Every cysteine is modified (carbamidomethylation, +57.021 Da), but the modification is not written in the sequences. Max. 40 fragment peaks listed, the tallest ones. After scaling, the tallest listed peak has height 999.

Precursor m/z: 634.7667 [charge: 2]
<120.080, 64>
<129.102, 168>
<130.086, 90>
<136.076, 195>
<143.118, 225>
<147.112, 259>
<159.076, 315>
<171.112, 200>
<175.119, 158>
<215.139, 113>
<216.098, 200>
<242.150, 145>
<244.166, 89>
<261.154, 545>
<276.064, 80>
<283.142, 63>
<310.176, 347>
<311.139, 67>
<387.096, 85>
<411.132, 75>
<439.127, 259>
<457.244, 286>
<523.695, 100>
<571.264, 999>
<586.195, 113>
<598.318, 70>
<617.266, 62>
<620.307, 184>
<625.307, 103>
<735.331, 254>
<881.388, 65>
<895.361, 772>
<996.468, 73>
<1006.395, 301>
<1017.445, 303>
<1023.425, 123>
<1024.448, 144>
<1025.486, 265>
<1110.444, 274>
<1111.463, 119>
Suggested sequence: SASQCDYFYK (near certain, 99%)
PTMs: only the fixed ones | Calculated monoisotopic mass: 1267.5179 Da | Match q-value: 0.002 | Protein match: Cytochrome c oxidase subunit (g.17823, A0A1B6GZV4) | Measured neutral mass: 1267.519 Da | Stretches of unproven order: S1-A2
Matched peaks: 120.080 = immonium F; 129.102 = y1-H2O; 130.086 = y1-NH3; 136.076 = immonium Y; 147.112 = y1; 159.076 = b2; 216.098 = internal SQ; 276.064 = internal CD; 283.142 = internal YF-CO; 310.176 = y2; 311.139 = internal YF; 439.127 = internal CDY; 457.244 = y3; 586.195 = internal CDYF; 620.307 = y4; 735.331 = y5; 895.361 = y6; 1006.395 = y7-NH3; 1023.425 = y7; 1110.444 = y8

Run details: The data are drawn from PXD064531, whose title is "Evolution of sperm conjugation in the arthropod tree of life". The sample: organism: Cuerna striata; material: spermatostyles (pooled from several males); extract: SDS-PAGE gel slice, in-gel tryptic digest; fraction: gel slice 3. Peptides were generated by digestion with trypsin. MS instrument: Orbitrap Fusion Lumos.